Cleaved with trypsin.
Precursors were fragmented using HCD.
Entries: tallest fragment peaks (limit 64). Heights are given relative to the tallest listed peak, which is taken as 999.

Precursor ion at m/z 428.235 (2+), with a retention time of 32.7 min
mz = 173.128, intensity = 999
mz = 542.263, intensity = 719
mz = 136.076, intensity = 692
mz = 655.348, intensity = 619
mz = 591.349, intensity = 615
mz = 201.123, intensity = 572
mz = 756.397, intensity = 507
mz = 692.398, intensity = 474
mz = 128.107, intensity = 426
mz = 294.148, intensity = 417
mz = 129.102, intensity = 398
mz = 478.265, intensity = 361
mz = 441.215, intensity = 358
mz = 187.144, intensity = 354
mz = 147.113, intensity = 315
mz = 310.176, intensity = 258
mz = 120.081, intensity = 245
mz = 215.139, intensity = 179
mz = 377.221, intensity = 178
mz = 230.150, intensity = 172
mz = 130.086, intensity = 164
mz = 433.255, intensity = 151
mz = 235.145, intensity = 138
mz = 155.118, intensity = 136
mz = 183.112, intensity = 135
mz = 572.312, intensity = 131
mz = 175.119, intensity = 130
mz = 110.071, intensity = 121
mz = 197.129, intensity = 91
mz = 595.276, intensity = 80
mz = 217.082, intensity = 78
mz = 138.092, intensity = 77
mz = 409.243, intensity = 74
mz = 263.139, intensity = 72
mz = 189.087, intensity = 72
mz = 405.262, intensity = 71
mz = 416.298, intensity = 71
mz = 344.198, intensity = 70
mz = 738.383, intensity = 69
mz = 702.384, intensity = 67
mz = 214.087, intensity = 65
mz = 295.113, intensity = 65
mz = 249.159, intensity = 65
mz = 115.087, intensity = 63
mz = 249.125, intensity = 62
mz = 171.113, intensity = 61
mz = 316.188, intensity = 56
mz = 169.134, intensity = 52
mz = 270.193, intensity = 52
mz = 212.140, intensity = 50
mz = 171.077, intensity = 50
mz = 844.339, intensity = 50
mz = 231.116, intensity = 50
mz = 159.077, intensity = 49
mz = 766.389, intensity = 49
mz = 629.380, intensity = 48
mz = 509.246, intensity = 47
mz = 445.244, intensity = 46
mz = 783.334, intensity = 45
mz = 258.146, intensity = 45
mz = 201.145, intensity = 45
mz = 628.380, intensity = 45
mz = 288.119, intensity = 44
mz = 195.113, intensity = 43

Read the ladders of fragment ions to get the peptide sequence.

At charge 2+, a precursor m/z of 428.235 gives a neutral mass of 854.455 Da.

Starting from water plus a proton (19.018), the y series reads from the C-terminus:
y1 147.113: +128.095 = K
y2 294.148: +147.035 = M(+15.99)
y3 441.215: +147.067 = F
y4 542.263: +101.048 = T
y5 655.348: +113.085 = L/I
y6 756.397: +101.049 = T
Last y -> MH+ (whole peptide): 99.07 = V

The matching sequence is VTITFM(ox)K, which has a calculated mass of 854.457 Da. These steps cannot tell L from I.

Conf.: 0.99
Ions assigned: y1 (147.11), y2 (294.15), y3 (441.22), y4 (542.26), y5 (655.35), y6 (756.40), b2 (201.12), y1-18 (129.10), y1-17 (130.09), y2-64 (230.15), y3-64 (377.22), y4-64 (478.27), y5-64 (591.35), y6-64 (692.40), y6-18 (738.38), b2-18 (183.11), a2 (173.13), internal-TI-28 (187.14), internal-TI-18 (197.13), internal-TI (215.14), internal-TF (249.13), internal-FM(ox) (295.11), internal-TIT (316.19), internal-ITFM(ox) (509.25), imm F (120.08)